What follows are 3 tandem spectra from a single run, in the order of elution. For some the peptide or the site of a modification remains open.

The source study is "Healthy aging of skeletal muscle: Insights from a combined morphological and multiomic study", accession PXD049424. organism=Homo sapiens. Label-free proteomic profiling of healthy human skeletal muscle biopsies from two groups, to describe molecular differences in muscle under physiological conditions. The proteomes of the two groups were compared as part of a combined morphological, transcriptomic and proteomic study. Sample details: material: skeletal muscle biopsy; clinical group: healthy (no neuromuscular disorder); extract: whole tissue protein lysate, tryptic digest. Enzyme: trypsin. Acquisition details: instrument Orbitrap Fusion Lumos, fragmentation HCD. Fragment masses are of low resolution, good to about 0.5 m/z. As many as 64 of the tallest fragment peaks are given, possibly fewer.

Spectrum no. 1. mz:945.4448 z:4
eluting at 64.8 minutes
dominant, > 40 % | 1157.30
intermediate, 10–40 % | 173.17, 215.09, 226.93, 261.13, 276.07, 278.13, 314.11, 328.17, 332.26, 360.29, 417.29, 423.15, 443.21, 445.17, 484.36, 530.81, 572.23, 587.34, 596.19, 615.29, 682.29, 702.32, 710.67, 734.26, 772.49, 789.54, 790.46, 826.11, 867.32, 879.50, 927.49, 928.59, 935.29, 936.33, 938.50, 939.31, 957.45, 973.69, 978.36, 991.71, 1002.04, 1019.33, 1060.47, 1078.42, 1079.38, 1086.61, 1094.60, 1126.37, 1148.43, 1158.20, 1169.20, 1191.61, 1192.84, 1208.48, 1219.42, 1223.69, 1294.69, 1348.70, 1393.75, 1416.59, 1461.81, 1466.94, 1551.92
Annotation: none made
Call: unidentified

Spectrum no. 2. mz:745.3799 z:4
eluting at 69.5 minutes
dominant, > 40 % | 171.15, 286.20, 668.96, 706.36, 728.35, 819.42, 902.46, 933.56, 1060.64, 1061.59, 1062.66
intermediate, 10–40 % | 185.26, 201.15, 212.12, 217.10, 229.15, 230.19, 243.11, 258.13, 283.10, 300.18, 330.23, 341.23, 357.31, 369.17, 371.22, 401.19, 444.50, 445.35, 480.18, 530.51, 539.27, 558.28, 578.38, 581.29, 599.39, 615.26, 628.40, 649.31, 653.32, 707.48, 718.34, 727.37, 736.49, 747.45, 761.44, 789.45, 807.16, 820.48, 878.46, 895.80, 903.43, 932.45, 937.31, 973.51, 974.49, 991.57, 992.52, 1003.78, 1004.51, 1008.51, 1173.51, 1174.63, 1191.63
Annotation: none made
Call: unassigned

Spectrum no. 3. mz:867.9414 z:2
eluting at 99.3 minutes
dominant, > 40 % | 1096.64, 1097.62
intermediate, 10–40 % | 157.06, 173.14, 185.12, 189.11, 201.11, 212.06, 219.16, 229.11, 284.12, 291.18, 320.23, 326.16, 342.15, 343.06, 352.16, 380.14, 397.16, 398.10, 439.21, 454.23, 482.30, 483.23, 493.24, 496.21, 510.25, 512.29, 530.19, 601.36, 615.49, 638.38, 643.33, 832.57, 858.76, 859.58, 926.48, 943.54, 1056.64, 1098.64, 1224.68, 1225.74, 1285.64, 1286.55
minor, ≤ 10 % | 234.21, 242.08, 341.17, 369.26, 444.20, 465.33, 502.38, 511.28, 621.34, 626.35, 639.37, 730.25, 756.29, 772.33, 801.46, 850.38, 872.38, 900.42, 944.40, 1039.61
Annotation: none made
Call: none found